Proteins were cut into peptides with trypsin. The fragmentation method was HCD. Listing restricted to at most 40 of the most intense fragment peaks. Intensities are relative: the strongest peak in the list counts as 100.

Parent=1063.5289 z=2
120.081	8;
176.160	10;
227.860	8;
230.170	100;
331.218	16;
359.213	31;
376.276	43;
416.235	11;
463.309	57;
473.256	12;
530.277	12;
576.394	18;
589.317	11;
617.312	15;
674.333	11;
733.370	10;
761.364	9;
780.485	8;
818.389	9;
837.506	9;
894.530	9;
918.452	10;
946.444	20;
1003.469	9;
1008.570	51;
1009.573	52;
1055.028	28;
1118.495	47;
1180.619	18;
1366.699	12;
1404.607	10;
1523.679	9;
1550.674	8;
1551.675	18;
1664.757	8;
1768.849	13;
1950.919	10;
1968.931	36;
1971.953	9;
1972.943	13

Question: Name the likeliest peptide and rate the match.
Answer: [+229.1629]-EGGGSGSGQGDGGGGGFISK[+229.1629], 99%

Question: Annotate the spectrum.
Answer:
230.17: whole tag
463.31: y2
1009.57: y9 isotope
1008.57: y9
1118.50: b11
376.28: y1
359.21: b1
1055.03: precursor-NH3++
946.44: b9
1180.62: y11
576.39: y3
331.22: a1
617.31: b5
473.26: b3
530.28: b4
674.33: b6
589.32: a5
416.24: b2
733.37: a7
918.45: a9
894.53: y7
1003.47: b10
761.36: b7
818.39: b8
837.51: y6
120.08: Imm-F
1550.67: b17
780.49: y5

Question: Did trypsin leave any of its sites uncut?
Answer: None were missed.

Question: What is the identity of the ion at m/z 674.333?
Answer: Identity of m/z 674.333: b6 - the first 6 residues (EGGGSG), charge 1+.

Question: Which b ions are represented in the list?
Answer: b1, b2, b3, b4, b5, b6, b7, b8, b9, b10, b11 and b17.